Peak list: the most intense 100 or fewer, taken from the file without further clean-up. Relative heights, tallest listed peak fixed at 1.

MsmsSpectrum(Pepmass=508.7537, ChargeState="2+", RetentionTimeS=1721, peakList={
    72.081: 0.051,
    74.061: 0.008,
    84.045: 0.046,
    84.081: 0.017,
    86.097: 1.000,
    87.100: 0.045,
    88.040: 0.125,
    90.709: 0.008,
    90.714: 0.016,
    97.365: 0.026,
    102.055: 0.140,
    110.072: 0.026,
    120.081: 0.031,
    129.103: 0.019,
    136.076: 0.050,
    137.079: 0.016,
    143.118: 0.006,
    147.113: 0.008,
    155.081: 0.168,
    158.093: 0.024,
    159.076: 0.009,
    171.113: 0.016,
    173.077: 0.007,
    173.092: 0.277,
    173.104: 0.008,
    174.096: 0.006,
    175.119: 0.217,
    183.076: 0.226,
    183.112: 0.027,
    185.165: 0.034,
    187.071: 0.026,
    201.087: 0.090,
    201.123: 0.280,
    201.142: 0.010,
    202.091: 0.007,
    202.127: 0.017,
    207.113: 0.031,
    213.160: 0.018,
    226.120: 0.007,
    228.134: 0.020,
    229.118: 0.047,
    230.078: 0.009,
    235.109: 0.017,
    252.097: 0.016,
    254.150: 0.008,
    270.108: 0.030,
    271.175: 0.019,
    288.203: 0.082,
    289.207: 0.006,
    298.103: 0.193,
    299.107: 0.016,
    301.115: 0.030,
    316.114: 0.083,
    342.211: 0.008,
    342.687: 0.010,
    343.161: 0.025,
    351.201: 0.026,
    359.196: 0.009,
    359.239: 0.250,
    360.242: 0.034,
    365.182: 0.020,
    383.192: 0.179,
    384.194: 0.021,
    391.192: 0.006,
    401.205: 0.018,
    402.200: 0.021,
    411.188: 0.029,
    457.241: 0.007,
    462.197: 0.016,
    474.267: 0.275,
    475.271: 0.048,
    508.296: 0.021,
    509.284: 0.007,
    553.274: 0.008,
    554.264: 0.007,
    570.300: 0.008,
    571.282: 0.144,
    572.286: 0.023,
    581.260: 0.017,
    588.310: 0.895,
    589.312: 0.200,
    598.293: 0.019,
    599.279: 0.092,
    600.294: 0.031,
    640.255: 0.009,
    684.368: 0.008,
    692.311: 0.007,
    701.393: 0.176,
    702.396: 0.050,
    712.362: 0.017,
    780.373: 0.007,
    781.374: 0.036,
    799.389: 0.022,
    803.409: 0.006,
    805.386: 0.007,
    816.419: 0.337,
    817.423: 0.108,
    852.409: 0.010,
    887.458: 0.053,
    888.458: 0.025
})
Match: EADINDALR
Certainty: firm, 99%
Elemental formula: C41H69N13O17; Theoretical neutral mass: 1015.4934 Da; Intensity explained: 82%; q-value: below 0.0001; Taxon: Paracoccus denitrificans; Precursor neutral mass: 1015.493 Da; Residues whose order the peaks leave open: none
Peaks accounted for:
mz,ion
84.045,imm(E-H2O)
86.097,imm(L/I)
87.100,imm(L/I) M+1
88.040,imm(D)
102.055,a(1)
158.093,y(1)-NH3
159.076,int(AD-CO)
173.092,a(2)
174.096,a(2) M+1
175.119,y(1)
183.076,b(2)-H2O
187.071,int(AD)
201.087,b(2)
201.123,int(DI-CO)
202.091,b(2) M+1
202.127,int(DI-CO) M+1
228.134,int(IN)
229.118,int(DI)
230.078,int(ND)
271.175,y(2)-NH3
288.203,y(2)
289.207,y(2) M+1
298.103,b(3)-H2O
299.107,b(3)-H2O M+1
301.115,int(NDA)
316.114,b(3)
342.211,y(3)-NH3
342.687,y(6)-NH3++
343.161,int(DIN)
351.201,y(6)++
359.239,y(3)
360.242,y(3) M+1
411.188,b(4)-H2O
457.241,y(4)-NH3
474.267,y(4)
475.271,y(4) M+1
570.300,y(5)-H2O
571.282,y(5)-NH3
572.286,y(5)-NH3 M+1
588.310,y(5)
589.312,y(5) M+1
640.255,b(6)-H2O
684.368,y(6)-NH3
701.393,y(6)
702.396,y(6) M+1
799.389,y(7)-NH3
816.419,y(7)
817.423,y(7) M+1
887.458,y(8)
888.458,y(8) M+1

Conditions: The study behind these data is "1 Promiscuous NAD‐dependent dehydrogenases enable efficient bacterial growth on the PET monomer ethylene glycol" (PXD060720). The sample derives from Paracoccus denitrificans SD1. The study asks which enzymes let Paracoccus denitrificans grow on the PET monomer ethylene glycol. Label-free whole-cell proteomics compared cells grown on ethylene glycol with cells grown on glyoxylate, and also profiled laboratory-evolved strains grown on ethylene glycol. The sample: material: cells. The protease here was trypsin. The peptide ions were fragmented by HCD; the mass spectrometer was Orbitrap Exploris 480.